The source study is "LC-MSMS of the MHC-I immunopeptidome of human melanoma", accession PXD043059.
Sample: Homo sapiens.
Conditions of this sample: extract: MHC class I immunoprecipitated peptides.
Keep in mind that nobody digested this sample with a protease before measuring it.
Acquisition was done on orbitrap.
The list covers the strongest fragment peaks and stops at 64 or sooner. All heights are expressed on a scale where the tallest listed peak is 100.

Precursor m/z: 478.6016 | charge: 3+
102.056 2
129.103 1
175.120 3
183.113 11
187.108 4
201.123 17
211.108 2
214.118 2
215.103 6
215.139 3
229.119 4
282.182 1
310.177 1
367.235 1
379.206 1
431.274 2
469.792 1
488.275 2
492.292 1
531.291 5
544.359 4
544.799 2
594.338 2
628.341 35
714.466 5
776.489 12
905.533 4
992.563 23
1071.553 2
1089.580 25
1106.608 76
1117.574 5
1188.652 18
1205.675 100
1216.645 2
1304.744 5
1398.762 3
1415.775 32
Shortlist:
- EVVNSEKRLFGR - 99%
Chemical formula: C62H104N20O19
Error: +3.0 ppm
Cleavages seen: 9 of 11
Protein match: Dedicator of cytokinesis protein 10 (DOCK10, Q96BY6)
Residues: 1865-1876
Neutral mass: 1432.783 Da
Stretches of unproven order: K7-R8, F10-G11
Fragment matches:
a1 102.056
y1 175.120
a2 201.123
b2-H2O 211.108
internal VN 214.118
b2 229.119
b3-H2O 310.177
y3 379.206
y8-NH3++ 488.275
y4 492.292
y9-H2O++ 544.799
y10-H2O++ 594.338
y6 776.489
y7 905.533
y8 992.563
y9-NH3 1089.580
y9 1106.608
y10-NH3 1188.652
y10 1205.675
y11 1304.744